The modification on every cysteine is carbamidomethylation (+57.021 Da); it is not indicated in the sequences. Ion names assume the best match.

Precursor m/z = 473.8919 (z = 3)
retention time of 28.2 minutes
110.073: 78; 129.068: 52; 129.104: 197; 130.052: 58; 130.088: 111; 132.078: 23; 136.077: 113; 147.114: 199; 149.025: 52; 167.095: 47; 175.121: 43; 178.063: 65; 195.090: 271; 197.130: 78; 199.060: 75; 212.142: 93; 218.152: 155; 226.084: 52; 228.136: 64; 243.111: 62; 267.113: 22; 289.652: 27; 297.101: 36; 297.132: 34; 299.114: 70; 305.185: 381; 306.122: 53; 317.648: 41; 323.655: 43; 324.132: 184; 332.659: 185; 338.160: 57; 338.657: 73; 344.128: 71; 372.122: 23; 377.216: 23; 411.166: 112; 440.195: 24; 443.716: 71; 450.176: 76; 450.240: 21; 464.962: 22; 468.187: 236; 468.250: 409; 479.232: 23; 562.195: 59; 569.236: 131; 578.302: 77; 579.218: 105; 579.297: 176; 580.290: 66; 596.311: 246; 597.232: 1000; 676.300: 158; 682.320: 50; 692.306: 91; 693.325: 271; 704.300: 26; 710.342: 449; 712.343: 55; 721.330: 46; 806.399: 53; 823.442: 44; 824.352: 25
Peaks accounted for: {"y1": 147.114, "y2": 218.152, "y3": 305.185, "y4": 468.250, "y5": 596.311, "y7": 823.442, "b2": 195.090, "b3": 324.132, "b4": 411.166, "b5": 468.187, "b6": 597.232, "y1-H2O": 129.104, "y1-NH3": 130.088, "y4-H2O": 450.240, "y5-H2O": 578.302, "y5-H2O^2": 289.652, "y6-NH3": 693.325, "b3-H2O": 306.122, "b5-H2O": 450.176, "b6-H2O": 579.218, "b7-H2O": 692.306, "a2": 167.095, "a5": 440.195, "a6": 569.236, "int LN": 228.136, "int NQ": 243.111, "int HE": 267.113, "Imm-H": 110.073, "Imm-Y": 136.077}
Peptide: GHESGELNQYSAK
Certainty: 99%
Mods: none
Molecular formula: C59H90N18O23
Monoisotopic mass: 1418.6426 Da
Precursor error: +7.9 ppm
Bond coverage: 10 of 12
Source protein: Eukaryotic translation initiation factor 3 subunit I (EIF3I, Q13347)
Protein positions: 164-176
Measured neutral mass: 1418.654 Da
Order not shown by the fragments: G1-H2, L7-N8

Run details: The sample comes from Homo sapiens. Fragmentation mode: HCD.